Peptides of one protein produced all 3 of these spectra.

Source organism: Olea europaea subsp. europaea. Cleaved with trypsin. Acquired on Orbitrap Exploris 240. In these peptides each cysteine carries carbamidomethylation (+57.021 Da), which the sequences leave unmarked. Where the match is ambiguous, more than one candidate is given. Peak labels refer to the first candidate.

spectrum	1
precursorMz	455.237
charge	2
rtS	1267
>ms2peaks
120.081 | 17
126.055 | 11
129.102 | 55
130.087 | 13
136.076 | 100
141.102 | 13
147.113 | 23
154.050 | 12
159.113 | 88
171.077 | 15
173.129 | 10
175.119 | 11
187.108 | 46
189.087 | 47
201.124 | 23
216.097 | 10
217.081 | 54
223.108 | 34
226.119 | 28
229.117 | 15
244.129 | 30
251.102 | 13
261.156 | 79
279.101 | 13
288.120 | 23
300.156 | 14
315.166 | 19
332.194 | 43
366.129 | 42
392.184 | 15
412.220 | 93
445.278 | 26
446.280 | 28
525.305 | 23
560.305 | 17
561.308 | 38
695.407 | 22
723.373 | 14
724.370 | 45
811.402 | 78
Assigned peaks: 147.113: y1+ +K | 261.156: y2+ +N | 332.194: y3+ +A | 445.278: y4+ +L | 560.305: y5+ +D | 723.373: y6+ +Y | 187.108: b2+ +VS | 129.102: y1-H2O+ | 130.087: y1-NH3+ | 244.129: y2-NH3+ | 315.166: y3-NH3+ | 159.113: a2+ | 300.156: int. DLA | 366.129: int. SYD | 392.184: int. YDL | 136.076: Imm-Y
ID: VSYDLANK (confidence 0.99)

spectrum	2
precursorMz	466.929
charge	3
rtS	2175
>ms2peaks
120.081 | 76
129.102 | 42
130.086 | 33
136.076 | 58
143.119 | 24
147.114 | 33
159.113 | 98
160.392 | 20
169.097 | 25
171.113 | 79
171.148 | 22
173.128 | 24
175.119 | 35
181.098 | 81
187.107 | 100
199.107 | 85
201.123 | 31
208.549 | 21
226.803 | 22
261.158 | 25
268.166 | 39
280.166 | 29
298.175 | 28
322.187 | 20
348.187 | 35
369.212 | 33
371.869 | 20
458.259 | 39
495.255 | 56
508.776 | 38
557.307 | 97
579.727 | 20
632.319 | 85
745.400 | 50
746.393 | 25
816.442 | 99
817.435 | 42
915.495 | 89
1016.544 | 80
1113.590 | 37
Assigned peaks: 147.114: y1+ +K | 261.158: y3+ +GG | 348.187: y4+ +S | 495.255: y5+ +F | 632.319: y6+ +H | 745.400: y7+ +L | 816.442: y8+ +A | 915.495: y9+ +V | 458.259: y9++ | 1016.544: y10+ +T | 508.776: y10++ | 1113.590: y11+ +P | 557.307: y11++ | 187.107: b2+ +VS | 129.102: y1-H2O+ | 130.086: y1-NH3+ | 169.097: b2-H2O+ | 268.166: b3-H2O+ | 159.113: a2+ | 143.119: int. VA-CO | 171.113: int. VA | 173.128: int. TV-CO | 181.098: int. PT-H2O | 199.107: int. PT | 201.123: int. TV | 280.166: int. VPT-H2O | 298.175: int. VPT | 322.187: int. ALH | 369.212: int. PTVA | 120.081: Imm-F
ID: VSVPTVALHFSGGK (confidence 0.99)

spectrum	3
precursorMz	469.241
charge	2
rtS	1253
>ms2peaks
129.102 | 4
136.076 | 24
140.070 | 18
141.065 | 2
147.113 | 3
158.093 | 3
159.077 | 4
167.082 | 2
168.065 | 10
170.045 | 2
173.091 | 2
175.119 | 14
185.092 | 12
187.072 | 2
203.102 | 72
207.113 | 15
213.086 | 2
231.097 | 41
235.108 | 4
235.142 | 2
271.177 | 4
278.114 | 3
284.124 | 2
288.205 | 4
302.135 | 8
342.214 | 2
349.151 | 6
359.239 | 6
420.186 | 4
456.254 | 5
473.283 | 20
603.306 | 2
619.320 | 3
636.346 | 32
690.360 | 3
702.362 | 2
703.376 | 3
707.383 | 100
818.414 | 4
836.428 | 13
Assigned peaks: 175.119: y1+ +R | 288.205: y2+ +L | 359.239: y3+ +A | 473.283: y4+ +N | 636.346: y5+ +Y | 707.383: y6+ +A | 836.428: y7+ +E | 231.097: b2+ +TE | 302.135: b3+ +A | 158.093: y1-NH3+ | 271.177: y2-NH3+ | 342.214: y3-NH3+ | 456.254: y4-NH3+ | 619.320: y5-NH3+ | 690.360: y6-NH3+ | 818.414: y7-H2O+ | 213.086: b2-H2O+ | 284.124: b3-H2O+ | 203.102: a2+ | 207.113: int. AY-CO | 235.108: int. AY | 278.114: int. YN | 349.151: int. AYN | 420.186: int. AYNA | 136.076: Imm-Y
ID: TEAYNALR (confidence 0.99)

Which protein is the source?
ASPARTIC PROTEASE IN GUARD CELL 1-like (OLEA9_A087094, A0A8S0S7R2).

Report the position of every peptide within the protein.
TEAYNALR (373-380), VSVPTVALHFSGGK (411-424), VSYDLANK (467-474).

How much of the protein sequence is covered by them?
30 of 483 residues; coverage 6%.